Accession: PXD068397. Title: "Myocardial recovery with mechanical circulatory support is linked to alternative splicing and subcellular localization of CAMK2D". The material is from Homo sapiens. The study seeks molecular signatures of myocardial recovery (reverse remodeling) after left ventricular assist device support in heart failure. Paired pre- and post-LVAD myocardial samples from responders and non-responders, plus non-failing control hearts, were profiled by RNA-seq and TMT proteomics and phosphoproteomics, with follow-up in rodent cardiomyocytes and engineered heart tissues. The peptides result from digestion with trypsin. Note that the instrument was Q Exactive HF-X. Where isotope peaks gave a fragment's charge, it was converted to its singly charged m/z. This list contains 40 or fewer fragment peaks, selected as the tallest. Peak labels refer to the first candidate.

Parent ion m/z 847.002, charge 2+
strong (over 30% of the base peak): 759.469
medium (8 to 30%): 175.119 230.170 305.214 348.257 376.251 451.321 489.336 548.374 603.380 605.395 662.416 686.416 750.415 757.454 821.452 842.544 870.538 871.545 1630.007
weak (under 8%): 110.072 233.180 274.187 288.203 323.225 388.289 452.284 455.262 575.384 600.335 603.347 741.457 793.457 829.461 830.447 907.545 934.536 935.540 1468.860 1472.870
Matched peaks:
tag ion 305.214
a(1) 348.257
b(1) 376.251
y(1) 451.321
b(2) 489.336
y(2) 548.374
a(3) 575.384
b(3) 603.380
y(3) 605.395
y(4) 662.416
b(4)-64 686.416
b(4) 750.415
b(5)-64 757.454
y(5) 759.469
a(5) 793.457
b(5) 821.452
b(6)-64 870.538
b(6) 934.536
First choice: (+304.21)-ALNM(+15.99)AIPGGPK(+304.21)
Est. probability: 99%
Modified residues: a TMTpro tag on the N-terminus, oxidation on M4 and a TMTpro tag on K11 | Chemical formula: C63[13C]14H131N15[15N]4O20S | Intensity explained: 67% | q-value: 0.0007 | Neutral mass: 1691.989 Da | Order not fixed by the main ion series: none